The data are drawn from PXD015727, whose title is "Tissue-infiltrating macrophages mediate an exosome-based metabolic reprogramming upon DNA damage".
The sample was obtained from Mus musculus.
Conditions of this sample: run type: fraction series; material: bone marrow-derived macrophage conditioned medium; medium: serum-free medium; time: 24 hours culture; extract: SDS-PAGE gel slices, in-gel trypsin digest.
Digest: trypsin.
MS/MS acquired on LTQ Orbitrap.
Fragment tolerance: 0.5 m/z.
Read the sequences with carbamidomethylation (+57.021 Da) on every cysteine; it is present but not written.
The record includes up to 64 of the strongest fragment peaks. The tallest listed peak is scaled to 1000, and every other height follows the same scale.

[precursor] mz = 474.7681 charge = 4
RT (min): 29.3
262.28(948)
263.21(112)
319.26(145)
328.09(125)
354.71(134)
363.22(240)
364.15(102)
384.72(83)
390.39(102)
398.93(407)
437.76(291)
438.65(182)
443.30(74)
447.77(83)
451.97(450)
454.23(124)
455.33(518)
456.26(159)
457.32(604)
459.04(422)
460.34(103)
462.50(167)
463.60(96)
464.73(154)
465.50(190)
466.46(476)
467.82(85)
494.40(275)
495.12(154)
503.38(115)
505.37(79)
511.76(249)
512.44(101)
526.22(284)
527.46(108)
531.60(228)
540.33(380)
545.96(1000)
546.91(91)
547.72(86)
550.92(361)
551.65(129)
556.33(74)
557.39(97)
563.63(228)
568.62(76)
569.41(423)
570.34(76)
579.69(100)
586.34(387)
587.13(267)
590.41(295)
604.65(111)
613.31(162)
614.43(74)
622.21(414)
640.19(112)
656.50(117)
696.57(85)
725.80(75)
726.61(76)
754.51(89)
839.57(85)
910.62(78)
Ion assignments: 262.28 = y2, 363.22 = b6^2+, 398.93 = b7^2+, 437.76 = y8^2+, 455.33 = b8^2+, 494.40 = y9^2+, 505.37 = y4, 511.76 = b9^2+, 526.22 = b4, 540.33 = b10^2+, 545.96 = b15^3+, 550.92 = y10^2+, 586.34 = y11^2+, 604.65 = b11^2+, 622.21 = y12^2+, 640.19 = b12^2+, 696.57 = b13^2+, 754.51 = y14^2+
Rank 1: KLM[+15.9949]HQAALLGQALKDSR
Posterior probability: 99%
PTMs: oxidation on M3
Formula: C81H142N26O24S
Calculated monoisotopic mass: 1895.0411 Da
Precursor error: +1.2 ppm
Intensity explained: 45%
Backbone bonds with an ion: 12 of 16
Protein: Thioredoxin reductase 1, cytoplasmic (Txnrd1, Q9JMH6)
Taxon: Mus musculus
Stretches of unproven order: K1-M3, K14-D15, S16-R17